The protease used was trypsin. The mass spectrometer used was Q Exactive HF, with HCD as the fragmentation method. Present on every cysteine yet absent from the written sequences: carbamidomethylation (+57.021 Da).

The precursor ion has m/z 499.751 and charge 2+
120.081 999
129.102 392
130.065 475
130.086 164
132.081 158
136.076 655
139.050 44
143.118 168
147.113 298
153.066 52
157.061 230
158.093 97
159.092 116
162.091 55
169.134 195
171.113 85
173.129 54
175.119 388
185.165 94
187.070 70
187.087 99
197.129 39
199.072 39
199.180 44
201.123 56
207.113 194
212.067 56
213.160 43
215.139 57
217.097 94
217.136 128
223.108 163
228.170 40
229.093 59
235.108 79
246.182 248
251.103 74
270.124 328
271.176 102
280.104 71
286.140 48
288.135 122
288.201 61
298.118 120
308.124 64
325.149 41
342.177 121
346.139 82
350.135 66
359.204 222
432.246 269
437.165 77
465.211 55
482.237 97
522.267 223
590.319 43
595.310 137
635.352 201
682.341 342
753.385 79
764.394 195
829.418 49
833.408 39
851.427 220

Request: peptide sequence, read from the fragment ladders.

Neutral mass 997.487 Da (precursor m/z 499.751, 2+).

y series, C-terminal end first, starting from the mass of water plus a proton (19.018):
y1 175.119: +156.101 = R
y3 359.204: +184.085 = a mass that would fit P + S
y4 522.267: +163.063 = Y
y5 635.352: +113.085 = L/I
y6 764.394: +129.042 = E
y7 851.427: +87.033 = S
What is left from the last y ion to MH+: 147.07 = F

Together the steps give FSELY[184.085 Da]R, with each open stretch written as its mass. L = Leu or Ile.

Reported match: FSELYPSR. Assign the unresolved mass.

184.085: PS, 184.085 by calculation
Its calculated mass is 997.487 Da, and the precursor gives 997.487.

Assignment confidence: 0.99
Peak assignments:
| m/z | ion |
|---|---|
| 120.081 | Imm-F |
| 136.076 | Imm-Y |
| 158.093 | y1-NH3 |
| 175.119 | y1 |
| 207.113 | a2 |
| 217.097 | b2-H2O |
| 235.108 | b2 |
| 342.177 | y3-NH3 |
| 346.139 | b3-H2O |
| 359.204 | y3 |
| 522.267 | y4 |
| 635.352 | y5 |
| 764.394 | y6 |
| 833.408 | y7-H2O |
| 851.427 | y7 |